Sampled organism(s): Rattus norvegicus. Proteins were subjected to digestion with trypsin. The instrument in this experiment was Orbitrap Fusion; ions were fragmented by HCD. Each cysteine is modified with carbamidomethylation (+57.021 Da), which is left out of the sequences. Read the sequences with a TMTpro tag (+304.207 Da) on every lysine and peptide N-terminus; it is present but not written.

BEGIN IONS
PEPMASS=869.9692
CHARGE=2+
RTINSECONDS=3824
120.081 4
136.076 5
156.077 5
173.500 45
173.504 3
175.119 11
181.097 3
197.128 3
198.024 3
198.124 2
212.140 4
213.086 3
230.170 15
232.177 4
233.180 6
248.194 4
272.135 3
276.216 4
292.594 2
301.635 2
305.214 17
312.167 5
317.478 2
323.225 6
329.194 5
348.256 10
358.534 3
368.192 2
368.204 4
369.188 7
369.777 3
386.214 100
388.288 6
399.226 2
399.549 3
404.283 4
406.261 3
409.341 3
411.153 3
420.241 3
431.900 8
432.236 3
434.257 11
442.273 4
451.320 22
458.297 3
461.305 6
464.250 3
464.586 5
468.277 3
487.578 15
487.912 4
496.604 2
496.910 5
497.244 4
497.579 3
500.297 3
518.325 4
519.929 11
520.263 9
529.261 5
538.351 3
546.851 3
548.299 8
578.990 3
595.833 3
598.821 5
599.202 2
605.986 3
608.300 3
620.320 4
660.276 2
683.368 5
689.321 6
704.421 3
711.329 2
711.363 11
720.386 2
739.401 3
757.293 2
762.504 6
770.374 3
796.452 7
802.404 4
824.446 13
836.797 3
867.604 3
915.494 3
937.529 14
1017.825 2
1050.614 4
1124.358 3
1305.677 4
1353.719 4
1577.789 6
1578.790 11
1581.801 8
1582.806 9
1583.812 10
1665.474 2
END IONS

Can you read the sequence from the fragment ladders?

The uncharged mass of the precursor at m/z 869.9692 (2+) is 1737.924 Da.

Take water plus a proton (19.018) as the start and read the y series from the C-terminus:
y1 175.119: +156.101 = R
y3 329.194: +154.075 = possibly G + P (order not shown)
y4 386.214: +57.020 = G
y ion 689.321: +303.107 = a stretch that the mass alone does not identify
y ion 802.404: +113.083 = L/I
y ion 915.494: +113.090 = L/I
y ion 1305.677: +390.183 = a stretch that the mass alone does not identify
Between the last y ion and the whole peptide (MH+): 433.25 = E with the terminal +304.21

Stepping through the b ions from the N-terminus, beginning from a proton (1.007):
b1 434.257: +433.250 = E with the terminal +304.21
b2 548.299: +114.042 = N
b3 711.363: +163.064 = Y
b4 824.446: +113.083 = L/I
b5 937.529: +113.083 = L/I
b6 1050.614: +113.085 = L/I
b ion 1353.719: +303.105 = a stretch that the mass alone does not identify

Combined: ENYLLL[303.105 Da]G[154.075 Da]R. These steps give only the mass of each gap. L = Leu or Ile.

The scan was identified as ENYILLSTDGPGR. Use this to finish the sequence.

303.105 Da is STD, whose residues add up to 303.107.
154.075 Da is PG, whose residues add up to 154.074.
The peptide's calculated mass is 1737.922 Da.

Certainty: confident, 99%
Peak annotations:
136.076 Y immonium
175.119 y1
305.214 whole tag
312.167 y3-17
329.194 y3
368.204 y4-18
369.188 y4-17
386.214 y4
406.261 a1
434.257 b1
548.299 b2
683.368 a3
689.321 y7
711.363 b3
796.452 a4
802.404 y8
824.446 b4
915.494 y9
937.529 b5
1050.614 b6
1305.677 y12
1353.719 b9